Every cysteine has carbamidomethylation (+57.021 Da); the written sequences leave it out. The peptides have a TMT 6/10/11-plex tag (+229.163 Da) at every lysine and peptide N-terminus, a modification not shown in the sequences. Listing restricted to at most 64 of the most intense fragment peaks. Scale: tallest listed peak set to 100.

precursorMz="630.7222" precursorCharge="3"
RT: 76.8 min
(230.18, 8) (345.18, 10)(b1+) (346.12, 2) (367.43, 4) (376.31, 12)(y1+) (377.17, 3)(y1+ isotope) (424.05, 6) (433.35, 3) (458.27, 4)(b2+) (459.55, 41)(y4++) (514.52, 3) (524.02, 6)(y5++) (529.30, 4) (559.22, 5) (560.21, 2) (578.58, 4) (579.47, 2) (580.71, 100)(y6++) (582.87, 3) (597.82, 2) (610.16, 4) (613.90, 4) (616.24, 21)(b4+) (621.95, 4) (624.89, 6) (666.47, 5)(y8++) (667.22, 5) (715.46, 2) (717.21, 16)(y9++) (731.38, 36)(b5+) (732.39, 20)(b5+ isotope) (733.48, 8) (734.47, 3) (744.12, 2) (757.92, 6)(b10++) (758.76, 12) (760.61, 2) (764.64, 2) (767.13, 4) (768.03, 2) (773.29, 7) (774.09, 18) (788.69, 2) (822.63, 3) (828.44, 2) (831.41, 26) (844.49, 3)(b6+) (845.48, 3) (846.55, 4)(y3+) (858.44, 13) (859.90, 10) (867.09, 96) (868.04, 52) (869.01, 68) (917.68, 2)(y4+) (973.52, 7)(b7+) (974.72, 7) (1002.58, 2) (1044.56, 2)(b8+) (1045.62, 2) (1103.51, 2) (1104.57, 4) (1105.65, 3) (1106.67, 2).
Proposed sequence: DLTGDLEALKK, probability 99%
PTMs: only the fixed ones | Calculated monoisotopic mass: 1889.1442 Da | Intensity explained: 41% | Bond coverage: 9 of 10 | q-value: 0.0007 | Source protein: Rho GDP-dissociation inhibitor 2 (ARHGDIB, P52566) | Protein positions: 86-96 | Neutral mass: 1889.145 Da | Specificity: one end was not made by the enzyme | Order not fixed by the main ion series: L9-K10

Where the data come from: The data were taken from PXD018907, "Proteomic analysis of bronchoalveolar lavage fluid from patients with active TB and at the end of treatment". In terms of species, the sample is from Homo sapiens. The sample was digested using trypsin. Spectra were acquired by CID fragmentation; the instrument was Orbitrap Fusion Lumos. Fragment tolerance: 0.5 m/z.